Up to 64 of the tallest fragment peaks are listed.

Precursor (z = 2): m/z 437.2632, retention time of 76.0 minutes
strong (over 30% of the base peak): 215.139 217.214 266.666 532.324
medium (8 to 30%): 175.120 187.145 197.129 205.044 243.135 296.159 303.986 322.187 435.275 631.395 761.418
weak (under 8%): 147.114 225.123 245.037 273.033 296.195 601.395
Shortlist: {"EIVPLFR": "99%"}
Theoretical neutral mass: 872.5120 Da; Explained intensity: 63%; Backbone bonds with an ion: 5 of 6; Protein match: T-complex 11 like 1 (TCP11L1, A0A3Q1LT06); Position in protein: 207-213; Protein's organism: Bos taurus
Assignments: 532.324 [y_4] | 266.666 [y_4 2+] | 215.139 [a_2] | 631.395 [y_5] | 243.135 [b_2] | 435.275 [y_3] | 197.129 [internal VP] | 322.187 [y_2] | 175.120 [y_1] | 225.123 [b_2-H2O]

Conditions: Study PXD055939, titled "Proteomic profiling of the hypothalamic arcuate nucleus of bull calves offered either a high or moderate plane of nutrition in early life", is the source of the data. Taxon: Bos taurus. Tissue homogenised with beads, protein extracted and digested with the PreOmics iST kit; peptides in 3% acetonitrile/0.1% formic acid analysed by label-free nanoLC-MS/MS on an M-Class UPLC coupled to a Q Exactive HF-X; MaxQuant/Andromeda search. Recorded for this sample: material: hypothalamic arcuate nucleus. Protease for the digest: trypsin. Method used for fragmentation: HCD.